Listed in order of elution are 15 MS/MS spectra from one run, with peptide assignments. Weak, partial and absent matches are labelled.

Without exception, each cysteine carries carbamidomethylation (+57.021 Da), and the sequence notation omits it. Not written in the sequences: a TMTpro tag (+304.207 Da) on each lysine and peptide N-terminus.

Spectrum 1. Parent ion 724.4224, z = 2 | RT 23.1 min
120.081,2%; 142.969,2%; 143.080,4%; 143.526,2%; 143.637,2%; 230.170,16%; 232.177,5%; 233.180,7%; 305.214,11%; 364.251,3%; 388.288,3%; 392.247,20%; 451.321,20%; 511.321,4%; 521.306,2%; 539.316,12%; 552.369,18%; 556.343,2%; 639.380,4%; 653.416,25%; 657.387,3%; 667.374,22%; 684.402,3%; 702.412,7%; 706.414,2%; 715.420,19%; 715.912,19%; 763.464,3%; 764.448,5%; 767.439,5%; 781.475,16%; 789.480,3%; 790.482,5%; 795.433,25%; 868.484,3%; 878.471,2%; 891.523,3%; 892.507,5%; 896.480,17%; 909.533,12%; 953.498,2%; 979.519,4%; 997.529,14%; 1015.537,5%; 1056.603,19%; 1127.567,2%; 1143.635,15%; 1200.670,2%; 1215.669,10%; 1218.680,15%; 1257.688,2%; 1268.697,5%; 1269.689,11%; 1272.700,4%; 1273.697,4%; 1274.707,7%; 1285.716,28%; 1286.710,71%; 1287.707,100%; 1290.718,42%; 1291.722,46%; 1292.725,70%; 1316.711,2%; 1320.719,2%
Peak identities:
| m/z | ion |
|---|---|
| 120.081 | imm(F) |
| 305.214 | cleaved tag |
| 364.251 | a1 |
| 392.247 | b1 |
| 451.321 | y1 |
| 511.321 | a2 |
| 521.306 | b2-H2O |
| 539.316 | b2 |
| 552.369 | y2 |
| 639.380 | a3 |
| 653.416 | y3 |
| 667.374 | b3 |
| 715.420 | precursor-H2O++ |
| 715.912 | precursor-NH3++ |
| 763.464 | y4-H2O |
| 764.448 | y4-NH3 |
| 767.439 | a4 |
| 781.475 | y4 |
| 795.433 | b4 |
| 868.484 | a5 |
| 878.471 | b5-H2O |
| 891.523 | y5-H2O |
| 892.507 | y5-NH3 |
| 896.480 | b5 |
| 909.533 | y5 |
| 979.519 | b6-H2O |
| 997.529 | b6 |
| 1056.603 | y6 |
Proposed sequence: SFQQTTK
Confidence in the match: 99%
Matched intensity: 38%; Neutral mass: 1446.830 Da; Order not shown by the fragments: none

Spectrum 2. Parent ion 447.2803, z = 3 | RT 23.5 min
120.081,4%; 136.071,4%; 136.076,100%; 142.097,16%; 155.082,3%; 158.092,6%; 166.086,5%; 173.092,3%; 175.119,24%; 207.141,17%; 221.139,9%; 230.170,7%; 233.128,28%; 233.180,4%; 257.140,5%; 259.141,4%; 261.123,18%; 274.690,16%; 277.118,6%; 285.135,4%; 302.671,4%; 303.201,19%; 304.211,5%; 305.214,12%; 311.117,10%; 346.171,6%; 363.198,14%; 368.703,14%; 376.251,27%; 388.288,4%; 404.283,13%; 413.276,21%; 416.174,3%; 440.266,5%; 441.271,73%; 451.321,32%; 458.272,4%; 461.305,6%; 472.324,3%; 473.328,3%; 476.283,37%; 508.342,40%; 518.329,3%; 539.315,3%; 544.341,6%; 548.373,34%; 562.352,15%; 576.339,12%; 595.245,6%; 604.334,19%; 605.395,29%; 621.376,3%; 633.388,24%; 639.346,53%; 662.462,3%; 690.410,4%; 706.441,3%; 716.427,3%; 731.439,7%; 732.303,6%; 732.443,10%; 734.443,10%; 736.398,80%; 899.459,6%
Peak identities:
| m/z | ion |
|---|---|
| 303.201 | y3++ |
| 305.214 | cleaved tag |
| 404.283 | b1 |
| 441.271 | precursor-NH3+++ |
| 451.321 | y1 |
| 461.305 | b2 |
| 508.342 | y2 |
| 544.341 | b3-H2O |
| 562.352 | b3 |
| 605.395 | y3 |
| 633.388 | b4 |
| 706.441 | y4 |
| 716.427 | b5-H2O |
| 734.443 | b5 |
Proposed sequence: VGTATPGK picked at isotope +1
Confidence in the match: 99%
Matched intensity: 29%; Neutral mass: 1338.819 Da (M+1 peak); Order not shown by the fragments: none

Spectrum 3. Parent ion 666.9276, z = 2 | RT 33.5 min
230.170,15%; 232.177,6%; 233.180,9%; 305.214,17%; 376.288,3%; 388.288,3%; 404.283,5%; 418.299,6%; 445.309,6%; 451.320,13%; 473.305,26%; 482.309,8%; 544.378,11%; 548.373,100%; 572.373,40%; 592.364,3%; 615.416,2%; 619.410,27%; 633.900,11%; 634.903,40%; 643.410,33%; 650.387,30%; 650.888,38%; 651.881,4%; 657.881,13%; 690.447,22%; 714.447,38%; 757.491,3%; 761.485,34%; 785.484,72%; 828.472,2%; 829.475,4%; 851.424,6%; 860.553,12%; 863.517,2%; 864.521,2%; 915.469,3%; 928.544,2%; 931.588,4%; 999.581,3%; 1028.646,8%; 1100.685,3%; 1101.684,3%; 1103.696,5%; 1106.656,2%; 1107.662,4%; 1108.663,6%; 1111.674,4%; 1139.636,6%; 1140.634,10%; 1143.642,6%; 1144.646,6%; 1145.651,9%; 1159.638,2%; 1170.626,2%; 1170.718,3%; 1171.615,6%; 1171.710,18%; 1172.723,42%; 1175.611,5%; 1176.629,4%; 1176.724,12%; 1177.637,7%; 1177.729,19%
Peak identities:
| m/z | ion |
|---|---|
| 305.214 | cleaved tag |
| 445.309 | a2 |
| 451.320 | y1 |
| 473.305 | b2 |
| 544.378 | a3 |
| 548.373 | y2 |
| 572.373 | b3 |
| 615.416 | a4 |
| 619.410 | y3 |
| 643.410 | b4 |
| 690.447 | y4 |
| 714.447 | b5 |
| 757.491 | a6 |
| 761.485 | y5 |
| 785.484 | b6 |
| 860.553 | y6 |
| 864.521 | b7-H2O |
| 931.588 | y7 |
Proposed sequence: PAVAAAPK
Confidence in the match: 99%
Matched intensity: 53%; Neutral mass: 1331.841 Da; Order not shown by the fragments: none

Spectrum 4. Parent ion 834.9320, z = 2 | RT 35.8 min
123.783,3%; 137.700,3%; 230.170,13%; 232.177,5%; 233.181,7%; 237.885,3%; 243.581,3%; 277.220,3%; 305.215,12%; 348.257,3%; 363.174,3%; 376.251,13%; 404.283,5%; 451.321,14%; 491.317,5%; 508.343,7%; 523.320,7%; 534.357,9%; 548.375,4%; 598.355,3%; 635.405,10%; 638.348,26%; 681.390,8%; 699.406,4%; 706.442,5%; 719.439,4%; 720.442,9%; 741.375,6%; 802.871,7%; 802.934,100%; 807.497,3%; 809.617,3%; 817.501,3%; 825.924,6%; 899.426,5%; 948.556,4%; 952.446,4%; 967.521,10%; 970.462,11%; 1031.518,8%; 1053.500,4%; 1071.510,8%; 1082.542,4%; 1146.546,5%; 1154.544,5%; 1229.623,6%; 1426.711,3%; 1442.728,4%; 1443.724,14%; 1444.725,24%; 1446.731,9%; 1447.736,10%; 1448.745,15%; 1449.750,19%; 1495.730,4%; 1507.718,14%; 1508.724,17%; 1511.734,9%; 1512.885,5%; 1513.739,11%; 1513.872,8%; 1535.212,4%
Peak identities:
| m/z | ion |
|---|---|
| 305.215 | cleaved tag |
| 348.257 | a1 |
| 376.251 | b1 |
| 451.321 | y1 |
| 523.320 | b2 |
| 534.357 | y2-CH4SO |
| 598.355 | y2 |
| 635.405 | y3-CH4SO |
| 638.348 | b3 |
| 681.390 | y3-H2O |
| 699.406 | y3 |
| 706.442 | y4-CH4SO |
| 802.934 | precursor-CH4SO++ |
| 825.924 | precursor-H2O++ |
| 899.426 | b5 |
| 952.446 | b6-H2O |
| 967.521 | y6-CH4SO |
| 970.462 | b6 |
| 1031.518 | y6 |
| 1053.500 | b7-H2O |
| 1071.510 | b7 |
| 1082.542 | y7-CH4SO |
| 1146.546 | y7 |
| 1154.544 | b8-CH4SO |
| 1229.623 | y8-CH4SO |
Proposed sequence: AFDCTATM[Oxidation]K
Confidence in the match: 99%
Matched intensity: 52%; Neutral mass: 1667.849 Da; Order not shown by the fragments: C4-T5

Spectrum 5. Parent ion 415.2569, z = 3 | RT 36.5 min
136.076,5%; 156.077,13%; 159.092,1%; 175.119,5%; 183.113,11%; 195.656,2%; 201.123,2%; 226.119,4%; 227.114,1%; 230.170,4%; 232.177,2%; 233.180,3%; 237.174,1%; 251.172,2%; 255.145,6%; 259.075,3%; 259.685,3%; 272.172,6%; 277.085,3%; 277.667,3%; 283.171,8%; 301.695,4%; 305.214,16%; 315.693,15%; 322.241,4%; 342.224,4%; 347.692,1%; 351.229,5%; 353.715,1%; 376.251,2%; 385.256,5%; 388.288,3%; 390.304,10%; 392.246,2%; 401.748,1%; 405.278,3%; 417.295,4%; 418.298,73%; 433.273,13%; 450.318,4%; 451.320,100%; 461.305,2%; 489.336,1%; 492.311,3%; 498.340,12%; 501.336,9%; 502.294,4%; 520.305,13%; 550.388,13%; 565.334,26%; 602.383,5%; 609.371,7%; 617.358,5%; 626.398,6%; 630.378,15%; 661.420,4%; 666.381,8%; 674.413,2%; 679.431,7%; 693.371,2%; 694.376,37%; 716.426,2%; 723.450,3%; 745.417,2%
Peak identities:
| m/z | ion |
|---|---|
| 175.119 | y1 |
| 255.145 | y2-NH3 |
| 272.172 | y2 |
| 305.214 | cleaved tag |
| 353.715 | y6-NH3++ |
| 385.256 | y3 |
| 405.278 | a1 |
| 433.273 | b1 |
| 492.311 | a2 |
| 498.340 | y4 |
| 502.294 | b2-H2O |
| 520.305 | b2 |
| 609.371 | y5-NH3 |
| 617.358 | b3 |
| 626.398 | y5 |
| 723.450 | y6 |
| 745.417 | b4 |
Proposed sequence: QSPQLLPR picked at isotope +1
Confidence in the match: 99%
Matched intensity: 20%; Neutral mass: 1242.749 Da (M+1 peak); Order not shown by the fragments: none

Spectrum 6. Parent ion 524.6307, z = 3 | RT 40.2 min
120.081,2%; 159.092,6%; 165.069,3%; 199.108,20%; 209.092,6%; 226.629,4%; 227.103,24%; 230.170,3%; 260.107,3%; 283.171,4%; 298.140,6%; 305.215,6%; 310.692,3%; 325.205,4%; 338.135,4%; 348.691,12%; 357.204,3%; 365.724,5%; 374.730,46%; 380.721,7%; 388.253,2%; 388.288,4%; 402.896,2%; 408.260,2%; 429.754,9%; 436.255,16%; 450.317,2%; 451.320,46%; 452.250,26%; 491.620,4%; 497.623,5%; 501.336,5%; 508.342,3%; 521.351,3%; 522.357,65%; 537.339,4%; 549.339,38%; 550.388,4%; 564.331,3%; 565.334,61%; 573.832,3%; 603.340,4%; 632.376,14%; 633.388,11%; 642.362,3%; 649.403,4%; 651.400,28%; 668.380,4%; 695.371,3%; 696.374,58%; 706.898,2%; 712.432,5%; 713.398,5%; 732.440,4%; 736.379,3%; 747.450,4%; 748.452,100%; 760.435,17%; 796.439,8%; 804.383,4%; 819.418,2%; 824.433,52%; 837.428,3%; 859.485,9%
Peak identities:
| m/z | ion |
|---|---|
| 199.108 | int(PE-CO) |
| 209.092 | int(PE-H2O) |
| 227.103 | int(PE) |
| 260.107 | int(MQ) |
| 298.140 | int(PEA) |
| 305.215 | cleaved tag |
| 365.724 | y4-H2O++ |
| 374.730 | y4++ |
| 429.754 | y5-H2O++ |
| 451.320 | y1 |
| 452.250 | b1 |
| 501.336 | b2-CH4SO |
| 522.357 | y2 |
| 537.339 | a2 |
| 565.334 | b2 |
| 632.376 | b3-CH4SO |
| 633.388 | y3-H2O |
| 651.400 | y3 |
| 668.380 | a3 |
| 696.374 | b3 |
| 748.452 | y4 |
| 760.435 | b4-CH4SO |
| 796.439 | a4 |
| 824.433 | b4 |
| 859.485 | y5-NH3 |
Proposed sequence: M[Oxidation]LMQPEAK
Confidence in the match: 95%
Alternative assignments: MLM[Oxidation]QPEAK, probability 5%
The site of the modification is ambiguous.
Matched intensity: 76%; Neutral mass: 1570.870 Da; Order not shown by the fragments: none

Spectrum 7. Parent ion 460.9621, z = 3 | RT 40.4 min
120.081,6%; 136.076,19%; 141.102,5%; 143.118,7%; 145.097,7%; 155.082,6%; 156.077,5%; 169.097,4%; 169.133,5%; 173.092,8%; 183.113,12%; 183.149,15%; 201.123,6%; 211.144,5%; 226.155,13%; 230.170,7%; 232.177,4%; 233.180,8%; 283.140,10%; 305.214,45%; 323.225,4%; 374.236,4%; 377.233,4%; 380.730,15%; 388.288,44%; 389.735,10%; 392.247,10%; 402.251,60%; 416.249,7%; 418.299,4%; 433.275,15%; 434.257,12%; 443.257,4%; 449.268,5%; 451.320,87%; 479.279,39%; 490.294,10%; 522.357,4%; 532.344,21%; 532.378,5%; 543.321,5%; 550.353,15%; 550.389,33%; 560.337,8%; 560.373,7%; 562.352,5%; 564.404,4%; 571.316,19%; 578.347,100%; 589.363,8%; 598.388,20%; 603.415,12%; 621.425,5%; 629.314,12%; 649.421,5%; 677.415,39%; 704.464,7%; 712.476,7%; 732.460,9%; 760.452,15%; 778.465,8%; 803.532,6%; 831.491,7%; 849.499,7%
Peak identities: none
Proposed sequence: no confident match
Neutral mass: 1379.864 Da

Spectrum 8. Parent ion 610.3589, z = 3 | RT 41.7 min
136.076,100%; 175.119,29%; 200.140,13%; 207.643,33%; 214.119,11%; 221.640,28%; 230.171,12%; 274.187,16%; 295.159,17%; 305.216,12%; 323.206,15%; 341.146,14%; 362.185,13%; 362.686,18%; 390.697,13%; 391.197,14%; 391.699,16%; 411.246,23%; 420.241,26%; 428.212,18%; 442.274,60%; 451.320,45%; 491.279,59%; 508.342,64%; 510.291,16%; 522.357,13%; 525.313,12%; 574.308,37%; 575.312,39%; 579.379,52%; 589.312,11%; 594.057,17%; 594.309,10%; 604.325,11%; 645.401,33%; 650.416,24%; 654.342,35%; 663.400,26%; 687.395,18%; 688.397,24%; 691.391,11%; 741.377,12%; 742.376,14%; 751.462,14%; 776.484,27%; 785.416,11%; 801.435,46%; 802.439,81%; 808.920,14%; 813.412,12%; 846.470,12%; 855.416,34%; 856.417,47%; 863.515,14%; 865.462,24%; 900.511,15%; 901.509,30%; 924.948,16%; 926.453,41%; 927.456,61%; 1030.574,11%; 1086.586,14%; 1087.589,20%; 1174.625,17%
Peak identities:
| m/z | ion |
|---|---|
| 305.216 | cleaved tag |
| 451.320 | y1 |
| 522.357 | y2 |
| 579.379 | y3 |
| 650.416 | y4 |
| 663.400 | b4 |
| 751.462 | y5 |
| 776.484 | b5 |
| 863.515 | b6 |
Proposed sequence: TISGLSSQTAGAK
Confidence in the match: 90%
Matched intensity: 14%; Neutral mass: 1828.055 Da; Order not shown by the fragments: T1-G4, S7-Q8

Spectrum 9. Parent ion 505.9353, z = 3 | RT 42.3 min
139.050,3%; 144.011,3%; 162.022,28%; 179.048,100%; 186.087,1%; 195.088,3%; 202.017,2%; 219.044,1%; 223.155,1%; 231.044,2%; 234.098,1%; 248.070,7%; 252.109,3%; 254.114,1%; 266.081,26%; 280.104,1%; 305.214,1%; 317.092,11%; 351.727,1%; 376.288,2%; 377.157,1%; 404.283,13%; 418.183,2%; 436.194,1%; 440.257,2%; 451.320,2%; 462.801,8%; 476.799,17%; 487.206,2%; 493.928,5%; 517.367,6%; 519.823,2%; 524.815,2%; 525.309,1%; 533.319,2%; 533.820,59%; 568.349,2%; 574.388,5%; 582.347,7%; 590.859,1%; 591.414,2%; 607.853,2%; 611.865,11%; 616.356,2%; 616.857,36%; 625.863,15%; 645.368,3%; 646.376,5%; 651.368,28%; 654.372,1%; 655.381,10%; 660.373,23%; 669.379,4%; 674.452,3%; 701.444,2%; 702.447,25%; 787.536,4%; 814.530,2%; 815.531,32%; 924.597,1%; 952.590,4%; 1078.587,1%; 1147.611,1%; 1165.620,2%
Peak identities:
| m/z | ion |
|---|---|
| 179.048 | y1 |
| 186.087 | int(GQ) |
| 195.088 | int(HG) |
| 248.070 | y2-H2O |
| 252.109 | int(HGG) |
| 266.081 | y2 |
| 305.214 | cleaved tag |
| 376.288 | a1 |
| 404.283 | b1 |
| 476.799 | b6++ |
| 517.367 | b2 |
| 524.815 | b8-H2O++ |
| 525.309 | b8-NH3++ |
| 533.820 | b8++ |
| 574.388 | b3 |
| 582.347 | b9++ |
| 616.857 | b10-H2O++ |
| 625.863 | b10++ |
| 660.373 | b11-H2O++ |
| 669.379 | b11++ |
| 674.452 | a4 |
| 702.447 | b4 |
| 787.536 | a5 |
| 815.531 | b5 |
| 924.597 | a6 |
| 952.590 | b6 |
Proposed sequence: VLGQLHGGPSSC
Confidence in the match: 99%
Matched intensity: 72%; Neutral mass: 1514.784 Da; Order not shown by the fragments: none

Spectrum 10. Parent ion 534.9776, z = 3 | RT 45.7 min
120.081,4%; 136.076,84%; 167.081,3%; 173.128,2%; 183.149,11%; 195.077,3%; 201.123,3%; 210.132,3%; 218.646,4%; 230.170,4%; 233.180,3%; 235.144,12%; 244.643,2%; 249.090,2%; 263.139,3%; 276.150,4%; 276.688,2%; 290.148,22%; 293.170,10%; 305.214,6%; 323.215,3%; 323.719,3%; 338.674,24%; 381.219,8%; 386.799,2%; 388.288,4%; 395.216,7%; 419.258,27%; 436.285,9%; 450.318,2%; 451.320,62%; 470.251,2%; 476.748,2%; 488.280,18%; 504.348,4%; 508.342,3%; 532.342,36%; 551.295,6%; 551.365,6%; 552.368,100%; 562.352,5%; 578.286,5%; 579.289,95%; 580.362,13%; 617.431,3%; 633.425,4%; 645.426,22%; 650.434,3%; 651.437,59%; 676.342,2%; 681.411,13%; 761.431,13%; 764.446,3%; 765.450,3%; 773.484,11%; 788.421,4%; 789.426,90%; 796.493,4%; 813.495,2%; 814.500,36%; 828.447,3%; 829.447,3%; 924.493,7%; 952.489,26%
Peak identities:
| m/z | ion |
|---|---|
| 136.076 | imm(Y) |
| 173.128 | int(VT-CO) |
| 201.123 | int(VT) |
| 235.144 | int(YV-CO) |
| 263.139 | int(YV) |
| 276.688 | y2++ |
| 305.214 | cleaved tag |
| 419.258 | b1 |
| 451.320 | y1 |
| 551.295 | a2 |
| 552.368 | y2 |
| 579.289 | b2 |
| 633.425 | y3-H2O |
| 651.437 | y3 |
| 676.342 | b3 |
| 761.431 | a4 |
| 789.426 | b4 |
| 796.493 | y4-H2O |
| 814.500 | y4 |
| 924.493 | a5 |
| 952.489 | b5 |
Proposed sequence: NCPLYVTK
Confidence in the match: 99%
Matched intensity: 68%; Neutral mass: 1601.911 Da; Order not shown by the fragments: none

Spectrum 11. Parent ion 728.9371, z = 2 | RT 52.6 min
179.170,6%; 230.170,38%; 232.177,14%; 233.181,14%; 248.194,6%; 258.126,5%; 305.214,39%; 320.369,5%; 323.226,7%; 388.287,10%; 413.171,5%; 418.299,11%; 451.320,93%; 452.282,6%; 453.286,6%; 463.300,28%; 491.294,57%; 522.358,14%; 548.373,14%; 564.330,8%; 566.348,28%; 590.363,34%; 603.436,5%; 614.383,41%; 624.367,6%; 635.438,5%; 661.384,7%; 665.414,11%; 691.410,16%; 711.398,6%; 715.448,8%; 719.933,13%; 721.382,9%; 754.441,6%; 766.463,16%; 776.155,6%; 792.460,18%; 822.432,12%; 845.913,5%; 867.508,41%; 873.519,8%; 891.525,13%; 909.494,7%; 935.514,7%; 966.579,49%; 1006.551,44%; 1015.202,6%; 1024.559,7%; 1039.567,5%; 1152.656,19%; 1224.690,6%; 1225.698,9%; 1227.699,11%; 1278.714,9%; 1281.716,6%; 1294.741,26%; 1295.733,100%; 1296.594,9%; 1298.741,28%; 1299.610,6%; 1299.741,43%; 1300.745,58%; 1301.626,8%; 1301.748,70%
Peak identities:
| m/z | ion |
|---|---|
| 305.214 | cleaved tag |
| 451.320 | y1 |
| 463.300 | a1 |
| 491.294 | b1 |
| 566.348 | y2 |
| 590.363 | b2 |
| 665.414 | y3 |
| 691.410 | b3 |
| 719.933 | precursor-H2O++ |
| 766.463 | y4 |
| 792.460 | b4 |
| 867.508 | y5 |
| 873.519 | b5-H2O |
| 891.525 | b5 |
| 966.579 | y6 |
| 1006.551 | b6 |
Proposed sequence: WVTTVDK
Confidence in the match: 99%
Matched intensity: 41%; Neutral mass: 1455.860 Da; Order not shown by the fragments: none

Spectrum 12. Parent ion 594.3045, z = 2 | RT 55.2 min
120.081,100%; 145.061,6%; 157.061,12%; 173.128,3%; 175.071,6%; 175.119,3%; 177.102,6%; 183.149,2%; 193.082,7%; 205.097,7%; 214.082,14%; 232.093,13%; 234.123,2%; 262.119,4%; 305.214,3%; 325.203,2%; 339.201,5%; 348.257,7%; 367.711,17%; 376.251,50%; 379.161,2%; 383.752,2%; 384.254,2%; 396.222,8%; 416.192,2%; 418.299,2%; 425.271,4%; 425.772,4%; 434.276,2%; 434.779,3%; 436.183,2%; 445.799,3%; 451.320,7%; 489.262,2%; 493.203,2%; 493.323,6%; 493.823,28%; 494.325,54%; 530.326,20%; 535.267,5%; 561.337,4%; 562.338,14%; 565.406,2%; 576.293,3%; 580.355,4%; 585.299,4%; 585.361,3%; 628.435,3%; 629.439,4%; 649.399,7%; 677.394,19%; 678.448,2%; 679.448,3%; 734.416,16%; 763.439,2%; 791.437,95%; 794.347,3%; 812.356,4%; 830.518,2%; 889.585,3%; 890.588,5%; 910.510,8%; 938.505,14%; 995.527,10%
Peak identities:
| m/z | ion |
|---|---|
| 120.081 | imm(F) |
| 145.061 | int(GS) |
| 175.071 | y2-H2O |
| 177.102 | int(GF-CO) |
| 193.082 | y2 |
| 205.097 | int(GF) |
| 232.093 | y3-H2O |
| 262.119 | int(GFG) |
| 305.214 | cleaved tag |
| 348.257 | a1 |
| 376.251 | b1 |
| 379.161 | y4-H2O |
| 416.192 | int(PGFGG) |
| 436.183 | y5-H2O |
| 493.203 | y6-H2O |
| 530.326 | b3 |
| 585.299 | precursor-H2O++ |
| 649.399 | a4 |
| 677.394 | b4 |
| 734.416 | b5 |
| 763.439 | a6 |
| 791.437 | b6 |
| 794.347 | y9-H2O |
| 812.356 | y9 |
| 910.510 | a7 |
| 938.505 | b7 |
| 995.527 | b8 |
Proposed sequence: APGFGGFGSS
Confidence in the match: 99%
Matched intensity: 63%; Neutral mass: 1186.594 Da; Order not shown by the fragments: P2-G3

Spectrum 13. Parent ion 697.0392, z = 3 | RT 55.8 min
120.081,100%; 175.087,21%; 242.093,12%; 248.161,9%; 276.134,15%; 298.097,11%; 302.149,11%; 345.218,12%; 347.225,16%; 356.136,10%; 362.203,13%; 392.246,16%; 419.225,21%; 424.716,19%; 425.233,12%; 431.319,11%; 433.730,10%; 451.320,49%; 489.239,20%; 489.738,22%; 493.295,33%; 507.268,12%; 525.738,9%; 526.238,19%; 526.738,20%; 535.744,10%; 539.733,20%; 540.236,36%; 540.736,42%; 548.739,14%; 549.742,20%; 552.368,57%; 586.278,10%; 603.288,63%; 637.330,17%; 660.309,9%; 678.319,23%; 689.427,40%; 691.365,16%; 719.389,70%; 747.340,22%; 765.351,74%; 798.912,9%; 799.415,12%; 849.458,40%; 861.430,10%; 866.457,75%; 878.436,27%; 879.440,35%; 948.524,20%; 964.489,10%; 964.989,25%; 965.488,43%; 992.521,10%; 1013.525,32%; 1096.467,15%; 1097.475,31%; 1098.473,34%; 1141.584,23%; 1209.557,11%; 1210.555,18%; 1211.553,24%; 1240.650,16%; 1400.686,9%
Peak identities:
| m/z | ion |
|---|---|
| 120.081 | imm(F) |
| 276.134 | int(FQ) |
| 298.097 | int(CH) |
| 345.218 | y3++ |
| 392.246 | b1 |
| 425.233 | y4++ |
| 451.320 | y1 |
| 493.295 | b2 |
| 552.368 | y2 |
| 689.427 | y3 |
| 691.365 | precursor-NH3+++ |
| 719.389 | b4 |
| 798.912 | y10++ |
| 799.415 | y10++ M+1 |
| 849.458 | y4 |
| 866.457 | b5 |
| 948.524 | y5 |
| 1013.525 | b6 |
| 1141.584 | b7 |
| 1240.650 | b8 |
| 1400.686 | b9 |
Proposed sequence: STPEFFQVCHTK
Confidence in the match: 99%
Matched intensity: 42%; Neutral mass: 2088.096 Da; Order not shown by the fragments: P3-E4

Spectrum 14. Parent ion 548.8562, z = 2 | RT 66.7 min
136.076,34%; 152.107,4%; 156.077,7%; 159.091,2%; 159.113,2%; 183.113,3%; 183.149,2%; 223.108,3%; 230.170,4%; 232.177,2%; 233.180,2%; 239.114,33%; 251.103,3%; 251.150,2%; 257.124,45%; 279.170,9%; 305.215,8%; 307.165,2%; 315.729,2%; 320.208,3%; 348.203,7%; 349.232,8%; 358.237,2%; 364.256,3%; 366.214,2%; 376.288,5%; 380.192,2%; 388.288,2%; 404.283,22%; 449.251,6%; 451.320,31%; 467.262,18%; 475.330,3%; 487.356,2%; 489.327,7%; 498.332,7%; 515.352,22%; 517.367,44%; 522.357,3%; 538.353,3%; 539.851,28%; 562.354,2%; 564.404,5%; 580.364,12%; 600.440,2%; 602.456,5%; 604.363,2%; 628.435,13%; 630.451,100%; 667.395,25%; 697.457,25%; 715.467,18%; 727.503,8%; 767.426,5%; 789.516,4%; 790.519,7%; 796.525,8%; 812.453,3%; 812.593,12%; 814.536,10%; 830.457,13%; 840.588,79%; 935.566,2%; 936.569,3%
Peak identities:
| m/z | ion |
|---|---|
| 239.114 | y2-H2O |
| 251.150 | int(LH) |
| 257.124 | y2 |
| 305.215 | cleaved tag |
| 348.203 | int(PLH) |
| 376.288 | a1 |
| 404.283 | b1 |
| 449.251 | y4-H2O |
| 467.262 | y4 |
| 489.327 | b6++ |
| 517.367 | b2 |
| 539.851 | precursor-H2O++ |
| 602.456 | a3 |
| 630.451 | b3 |
| 727.503 | b4 |
| 812.593 | a5 |
| 840.588 | b5 |
Proposed sequence: VLIPLHT
Confidence in the match: 98%
Matched intensity: 56%; Neutral mass: 1095.698 Da; Order not shown by the fragments: none

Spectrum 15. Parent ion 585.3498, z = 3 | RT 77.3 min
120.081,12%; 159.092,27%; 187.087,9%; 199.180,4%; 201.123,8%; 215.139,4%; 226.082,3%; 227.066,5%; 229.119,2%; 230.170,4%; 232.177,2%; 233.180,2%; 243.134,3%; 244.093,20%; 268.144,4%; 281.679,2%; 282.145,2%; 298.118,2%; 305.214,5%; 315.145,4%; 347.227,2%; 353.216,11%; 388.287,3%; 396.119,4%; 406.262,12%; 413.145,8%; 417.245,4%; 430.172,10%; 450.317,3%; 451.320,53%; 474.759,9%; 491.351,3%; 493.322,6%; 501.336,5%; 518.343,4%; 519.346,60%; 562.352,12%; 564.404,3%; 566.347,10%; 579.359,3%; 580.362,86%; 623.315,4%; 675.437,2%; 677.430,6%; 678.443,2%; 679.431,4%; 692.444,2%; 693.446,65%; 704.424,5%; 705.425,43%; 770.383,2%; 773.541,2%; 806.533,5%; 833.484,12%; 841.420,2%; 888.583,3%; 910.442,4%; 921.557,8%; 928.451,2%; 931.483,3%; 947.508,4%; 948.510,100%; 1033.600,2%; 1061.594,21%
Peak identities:
| m/z | ion |
|---|---|
| 159.092 | imm(W) |
| 201.123 | int(DI-CO) |
| 215.139 | int(IE-CO) |
| 229.119 | int(DI) |
| 243.134 | int(IE) |
| 244.093 | int(QD) |
| 281.679 | y2-H2O++ |
| 305.214 | cleaved tag |
| 315.145 | int(WQ) |
| 347.227 | y3++ |
| 406.262 | b1 |
| 430.172 | int(WQD) |
| 451.320 | y1 |
| 491.351 | a2 |
| 501.336 | b2-H2O |
| 519.346 | b2 |
| 562.352 | y2-H2O |
| 580.362 | y2 |
| 675.437 | y3-H2O |
| 677.430 | a3 |
| 693.446 | y3 |
| 705.425 | b3 |
| 806.533 | y4 |
| 833.484 | b4 |
| 921.557 | y5 |
| 931.483 | b5-NH3 |
| 948.510 | b5 |
| 1033.600 | a6 |
| 1061.594 | b6 |
Proposed sequence: TLWQDIIEK
Confidence in the match: 99%
Matched intensity: 79%; Neutral mass: 1753.028 Da; Order not shown by the fragments: none

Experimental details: Sample from Mus musculus. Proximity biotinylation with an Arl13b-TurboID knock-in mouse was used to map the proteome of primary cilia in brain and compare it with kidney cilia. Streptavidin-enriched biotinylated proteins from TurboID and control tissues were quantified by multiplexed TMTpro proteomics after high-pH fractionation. Proteolysis: trypsin. Ion dissociation was performed by HCD.